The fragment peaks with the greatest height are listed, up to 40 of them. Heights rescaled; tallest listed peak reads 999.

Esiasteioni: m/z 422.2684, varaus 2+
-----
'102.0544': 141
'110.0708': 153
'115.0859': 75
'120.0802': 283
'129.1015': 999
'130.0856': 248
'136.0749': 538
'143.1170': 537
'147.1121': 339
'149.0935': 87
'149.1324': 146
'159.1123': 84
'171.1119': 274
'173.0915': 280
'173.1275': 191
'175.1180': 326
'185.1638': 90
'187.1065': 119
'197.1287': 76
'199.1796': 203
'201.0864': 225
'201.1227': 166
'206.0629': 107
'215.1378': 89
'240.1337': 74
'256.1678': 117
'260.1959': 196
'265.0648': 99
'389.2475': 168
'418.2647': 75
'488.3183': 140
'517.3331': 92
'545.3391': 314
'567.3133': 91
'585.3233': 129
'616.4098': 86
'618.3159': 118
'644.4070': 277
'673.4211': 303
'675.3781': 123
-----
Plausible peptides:
1. AVAAIIASK | 0.90
Molecular formula: C38H70N10O11 | Calculated mass: 842.5226 Da | Error: -0.4 ppm | Matched intensity: 37% | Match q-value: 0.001 | Order taken from the database: A1-V2, A3-I5, I6-S8
Peak assignments: 147.1121 y1 | 418.2647 y4 | 673.4211 y7 | 171.1119 b2 | 129.1015 y1-H2O | 130.0856 y1-NH3 | 201.1227 y4-NH3^2 | 143.1170 a2 | 256.1678 int(AAI)

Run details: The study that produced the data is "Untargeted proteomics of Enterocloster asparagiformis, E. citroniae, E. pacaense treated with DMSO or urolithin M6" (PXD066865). Sample conditions: material: cell lysate; treatment: vehicle (DMSO); time: 4 h. Protease: trypsin. Analysis was carried out on Orbitrap Fusion.